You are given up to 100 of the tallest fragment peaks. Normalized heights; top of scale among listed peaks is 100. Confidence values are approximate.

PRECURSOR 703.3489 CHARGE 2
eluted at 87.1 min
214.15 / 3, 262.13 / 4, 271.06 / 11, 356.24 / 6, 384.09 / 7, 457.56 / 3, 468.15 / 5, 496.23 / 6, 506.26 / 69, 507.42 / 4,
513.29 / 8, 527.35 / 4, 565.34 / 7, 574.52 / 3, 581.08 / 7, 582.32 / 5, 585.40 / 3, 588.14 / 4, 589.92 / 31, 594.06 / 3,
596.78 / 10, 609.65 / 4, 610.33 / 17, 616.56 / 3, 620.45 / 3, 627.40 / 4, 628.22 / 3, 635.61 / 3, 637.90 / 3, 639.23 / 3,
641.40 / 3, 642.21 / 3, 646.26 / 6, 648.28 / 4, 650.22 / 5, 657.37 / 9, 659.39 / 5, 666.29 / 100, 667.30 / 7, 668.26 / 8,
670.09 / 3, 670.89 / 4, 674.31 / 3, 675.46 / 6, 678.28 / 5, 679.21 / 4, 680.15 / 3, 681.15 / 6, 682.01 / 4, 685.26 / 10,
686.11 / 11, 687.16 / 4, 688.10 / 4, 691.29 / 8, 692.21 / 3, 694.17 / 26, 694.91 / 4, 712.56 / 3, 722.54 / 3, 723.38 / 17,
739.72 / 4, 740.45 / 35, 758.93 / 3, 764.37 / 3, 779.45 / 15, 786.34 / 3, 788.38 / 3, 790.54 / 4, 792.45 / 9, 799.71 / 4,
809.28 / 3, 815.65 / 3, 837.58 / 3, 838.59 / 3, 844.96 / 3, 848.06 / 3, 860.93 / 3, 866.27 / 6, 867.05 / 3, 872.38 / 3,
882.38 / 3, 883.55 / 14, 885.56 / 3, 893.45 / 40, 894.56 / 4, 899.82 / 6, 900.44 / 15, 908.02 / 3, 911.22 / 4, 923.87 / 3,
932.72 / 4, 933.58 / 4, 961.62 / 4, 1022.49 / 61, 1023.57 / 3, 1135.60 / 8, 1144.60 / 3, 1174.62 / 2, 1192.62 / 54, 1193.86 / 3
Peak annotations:
y2 +SR 262.13
y4 +PF 506.26
y5 +C(cam) 666.29
y6 +I 779.45
y7 +N 893.45
y8 +E 1022.49
y9 +I 1135.60
y10 +G 1192.62
y10++ 596.78
b2 +(cam)-GV 214.15
b3 +G 271.06
b5 +IE 513.29
b6 +N 627.40
b7 +I 740.45
b8 +C(cam) 900.44
b10 +PF 1144.60
y5-H2O 648.28
y10-H2O 1174.62
b6-NH3 610.33
b7-NH3 723.38
b8-H2O 882.38
b8-NH3 883.55
a4 356.24
p-H2O++ 694.17
y4 isotope 507.42
y5 isotope 667.30
y7 isotope 894.56
y8 isotope 1023.57
Sequences that fit:
1) (cam)-GVGIENIC(cam)PFSR 80%
Neutral mass: 1404.683 Da

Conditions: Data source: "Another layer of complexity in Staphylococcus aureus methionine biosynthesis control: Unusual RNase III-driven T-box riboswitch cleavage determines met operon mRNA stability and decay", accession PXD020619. This sample is of Staphylococcus aureus subsp. aureus str. Newman origin. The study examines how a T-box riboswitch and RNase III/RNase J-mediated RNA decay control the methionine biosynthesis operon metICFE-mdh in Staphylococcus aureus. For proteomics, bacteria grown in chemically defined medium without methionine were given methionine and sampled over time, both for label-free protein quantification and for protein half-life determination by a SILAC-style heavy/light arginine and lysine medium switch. Sample conditions: strain: Newman; material: cells; medium: chemically defined medium without methionine; treatment: methionine addition after methionine deprivation; dose: 10 mM methionine; time: 60 min after methionine addition; method: Orbitrap Elite, label-free. Proteins were digested with trypsin. The technique used to fragment the peptides was CID. Fragments were measured at unit resolution, so match them within 0.5 m/z.